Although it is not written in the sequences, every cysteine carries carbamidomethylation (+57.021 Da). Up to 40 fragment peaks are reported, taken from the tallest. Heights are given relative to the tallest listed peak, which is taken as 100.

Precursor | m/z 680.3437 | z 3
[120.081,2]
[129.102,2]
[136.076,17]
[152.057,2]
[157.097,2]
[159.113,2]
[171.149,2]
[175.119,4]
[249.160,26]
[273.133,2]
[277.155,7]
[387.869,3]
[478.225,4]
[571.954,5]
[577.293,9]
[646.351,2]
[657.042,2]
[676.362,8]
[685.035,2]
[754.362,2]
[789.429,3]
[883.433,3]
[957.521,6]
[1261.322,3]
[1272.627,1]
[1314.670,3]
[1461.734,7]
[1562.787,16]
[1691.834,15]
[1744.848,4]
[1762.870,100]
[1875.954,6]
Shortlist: {"YIAETFLEDAREVNNVR": 0.99}
Calculated monoisotopic mass: 2038.0120 Da
Error: -1.3 ppm
Bonds covered: 9 of 16
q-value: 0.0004
Organism: Escherichia coli
Measured neutral mass: 2038.009 Da
Fragment assignments: 175.12 -> y1, 957.52 -> y8, 1314.67 -> y11, 1461.73 -> y12, 1562.79 -> y13, 1691.83 -> y14, 1762.87 -> y15, 1875.95 -> y16, 277.16 -> b2, 883.43 -> b15++, 1744.85 -> y15-H2O, 249.16 -> a2, 120.08 -> immonium F, 136.08 -> immonium Y

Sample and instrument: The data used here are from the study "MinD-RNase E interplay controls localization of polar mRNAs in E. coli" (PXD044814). Organism: Escherichia coli. Recorded for this sample: strain: chi1488 (minicell-producing); material: minicells (cell poles); extract: anti-GFP pull-down of MS2-GFP-bound RNA, on-bead tryptic digest. Proteolysis was carried out with trypsin. Instrument of acquisition: Q Exactive Plus. The peak lists were processed by MaxQuant, which moves fragments of known charge to their 1+ m/z.